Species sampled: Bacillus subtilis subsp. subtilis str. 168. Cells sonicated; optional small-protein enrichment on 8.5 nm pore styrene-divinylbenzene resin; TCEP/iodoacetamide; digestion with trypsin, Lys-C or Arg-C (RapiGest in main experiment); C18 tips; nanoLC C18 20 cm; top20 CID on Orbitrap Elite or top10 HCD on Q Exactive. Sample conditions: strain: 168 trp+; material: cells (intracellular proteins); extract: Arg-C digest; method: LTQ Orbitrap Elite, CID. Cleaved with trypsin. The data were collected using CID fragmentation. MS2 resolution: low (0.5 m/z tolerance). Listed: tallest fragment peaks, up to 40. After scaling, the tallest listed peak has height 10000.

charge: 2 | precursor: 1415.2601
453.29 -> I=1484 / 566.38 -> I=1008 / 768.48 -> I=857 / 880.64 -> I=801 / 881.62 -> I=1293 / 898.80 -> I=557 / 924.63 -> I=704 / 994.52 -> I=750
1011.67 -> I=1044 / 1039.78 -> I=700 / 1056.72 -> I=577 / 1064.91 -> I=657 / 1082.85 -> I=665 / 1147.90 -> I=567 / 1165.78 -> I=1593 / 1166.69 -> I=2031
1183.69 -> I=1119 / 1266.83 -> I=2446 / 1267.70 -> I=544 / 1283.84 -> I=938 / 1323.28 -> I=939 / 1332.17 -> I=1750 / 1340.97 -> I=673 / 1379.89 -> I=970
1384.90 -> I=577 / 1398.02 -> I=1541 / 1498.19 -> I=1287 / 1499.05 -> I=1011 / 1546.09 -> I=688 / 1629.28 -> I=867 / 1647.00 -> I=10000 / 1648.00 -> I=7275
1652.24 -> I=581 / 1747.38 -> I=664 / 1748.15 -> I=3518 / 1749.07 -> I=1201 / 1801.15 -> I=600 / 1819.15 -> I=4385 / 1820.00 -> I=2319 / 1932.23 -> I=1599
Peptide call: QGVQGISDLIATPGLINLDFADVKTIM
Match confidence: 90%
PTMs: none | Calculated mass: 2828.4994 Da | Mass error: +2.2 ppm | Explained intensity: 81% | Backbone bonds with an ion: 9 of 26 | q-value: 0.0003 | Protein match: Cell division protein FtsZ (ftsZ, P17865) | Residues: 192-218
Assignments:
- b5-17, 453.29
- b6-17, 566.38
- b8-17, 768.48
- b9-18, 880.64
- b9-17, 881.62
- b9, 898.80
- y8, 924.63
- b10, 1011.67
- y9, 1039.78
- b11-18, 1064.91
- b11, 1082.85
- b12-18, 1165.78
- b12-17, 1166.69
- b12, 1183.69
- y11, 1266.83
- y11 iso1, 1267.70
- b26^2+, 1340.97
- y12, 1379.89
- b16-18, 1546.09
- y15, 1647.00
- y15 iso1, 1648.00
- y16, 1748.15
- y16 iso1, 1749.07
- y17-18, 1801.15
- y17, 1819.15
- y17 iso1, 1820.00
- y18, 1932.23